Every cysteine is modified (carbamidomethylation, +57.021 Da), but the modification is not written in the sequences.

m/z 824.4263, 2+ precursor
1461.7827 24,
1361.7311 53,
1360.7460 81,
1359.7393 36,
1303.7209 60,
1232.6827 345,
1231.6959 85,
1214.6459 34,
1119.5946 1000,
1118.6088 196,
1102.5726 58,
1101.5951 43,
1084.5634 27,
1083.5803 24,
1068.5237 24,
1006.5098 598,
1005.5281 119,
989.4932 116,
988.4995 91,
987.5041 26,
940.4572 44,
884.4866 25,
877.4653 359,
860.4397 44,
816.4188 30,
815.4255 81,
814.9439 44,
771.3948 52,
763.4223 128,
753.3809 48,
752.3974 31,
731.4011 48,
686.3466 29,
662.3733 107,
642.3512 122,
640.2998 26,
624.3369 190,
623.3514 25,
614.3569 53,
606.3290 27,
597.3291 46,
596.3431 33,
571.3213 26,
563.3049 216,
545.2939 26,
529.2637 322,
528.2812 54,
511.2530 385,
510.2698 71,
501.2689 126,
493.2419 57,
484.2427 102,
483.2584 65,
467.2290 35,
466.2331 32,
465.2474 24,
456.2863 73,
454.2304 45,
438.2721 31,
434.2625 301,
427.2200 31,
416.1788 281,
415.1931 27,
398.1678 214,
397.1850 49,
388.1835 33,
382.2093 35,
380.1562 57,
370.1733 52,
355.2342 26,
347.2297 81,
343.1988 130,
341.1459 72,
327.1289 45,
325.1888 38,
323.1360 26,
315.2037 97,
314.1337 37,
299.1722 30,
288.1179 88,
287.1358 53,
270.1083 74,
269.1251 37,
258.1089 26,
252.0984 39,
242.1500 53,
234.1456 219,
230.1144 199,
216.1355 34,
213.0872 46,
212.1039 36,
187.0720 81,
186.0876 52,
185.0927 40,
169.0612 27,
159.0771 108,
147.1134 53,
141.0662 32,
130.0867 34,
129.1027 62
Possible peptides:
1. GQ[Deamidated]TGAILQDTVESLSK: 0.98
Modifications: deamidation on Q2; Formula: C69H118N18O28; Calculated mass: 1646.8363 Da; Precursor mass error: +1.1 ppm; Intensity explained: 68%; Bond coverage: 13 of 15; Neutral mass: 1646.838 Da; Order taken from the database: G1-Q2, Q8-D9
Annotated peaks: {"y1-H2O": 129.1027, "y1-NH3": 130.0867, "y1": 147.1134, "a2": 159.0771, "b2-H2O": 169.0612, "b2": 187.0720, "TGA-H2O internal": 212.1039, "y2-H2O": 216.1355, "TGA internal": 230.1144, "y2": 234.1456, "LQ internal": 242.1500, "b3-H2O": 270.1083, "b3": 288.1179, "b4-H2O": 327.1289, "TGAI internal": 343.1988, "y3": 347.2297, "ILQ internal": 355.2342, "a5": 388.1835, "b5-H2O": 398.1678, "b5": 416.1788, "y4": 434.2625, "a6": 501.2689, "b6-H2O": 511.2530, "b6": 529.2637, "y5-H2O": 545.2939, "y5": 563.3049, "a7": 614.3569, "b7-H2O": 624.3369, "b7": 642.3512, "y6": 662.3733, "y14^2": 731.4011, "b8-H2O": 752.3974, "b8-NH3": 753.3809, "y7": 763.4223, "parent-H2O^2": 815.4255, "y8-H2O": 860.4397, "y9-H2O": 988.4995, "y9": 1006.5098, "b11-NH3": 1068.5237, "y10-NH3": 1102.5726, "y10": 1119.5946, "y11": 1232.6827, "y12": 1303.7209, "y13": 1360.7460, "y14": 1461.7827}

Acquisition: The sample derives from Homo sapiens. Proteins were proteolysed with trypsin. Which fragmentation method? HCD.